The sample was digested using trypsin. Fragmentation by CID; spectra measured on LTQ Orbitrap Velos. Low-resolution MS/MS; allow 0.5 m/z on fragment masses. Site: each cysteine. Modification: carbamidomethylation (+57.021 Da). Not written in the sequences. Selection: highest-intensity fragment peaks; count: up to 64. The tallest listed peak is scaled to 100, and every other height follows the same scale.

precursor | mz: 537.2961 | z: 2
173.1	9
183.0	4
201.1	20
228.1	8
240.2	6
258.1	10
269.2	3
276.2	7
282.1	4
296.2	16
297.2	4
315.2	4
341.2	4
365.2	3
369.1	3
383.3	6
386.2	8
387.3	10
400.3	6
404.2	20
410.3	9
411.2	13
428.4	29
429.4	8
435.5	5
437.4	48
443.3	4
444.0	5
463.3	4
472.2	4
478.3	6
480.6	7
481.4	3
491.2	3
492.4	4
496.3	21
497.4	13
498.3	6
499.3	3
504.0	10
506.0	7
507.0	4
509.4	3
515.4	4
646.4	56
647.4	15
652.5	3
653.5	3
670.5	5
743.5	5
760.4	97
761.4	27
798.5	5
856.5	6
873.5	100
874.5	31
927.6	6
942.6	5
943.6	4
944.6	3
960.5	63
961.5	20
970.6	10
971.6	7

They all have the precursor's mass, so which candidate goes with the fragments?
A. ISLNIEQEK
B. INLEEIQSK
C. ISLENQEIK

ISLNIEQEK (A). b and y ions matched in the spectrum: 13 for A, 5 for B and 8 for C.

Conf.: near certain
Assigned peaks: 276.2 [y2], 404.2 [y3], 646.4 [y5], 760.4 [y6], 873.5 [y7], 437.4 [y7++], 960.5 [y8], 201.1 [b2], 670.5 [b6], 798.5 [b7], 927.6 [b8], 386.2 [y3-H2O], 387.3 [y3-NH3], 856.5 [y7-NH3], 942.6 [y8-H2O], 296.2 [b3-H2O], 410.3 [b4-H2O], 411.2 [b4-NH3], 652.5 [b6-H2O], 173.1 [a2], 400.3 [a4], 258.1 [y2-H2O or y4-H2O++], 428.4 [b4 or y7-H2O++], 647.4 [y5 isotope], 761.4 [y6 isotope], 874.5 [y7 isotope], 961.5 [y8 isotope]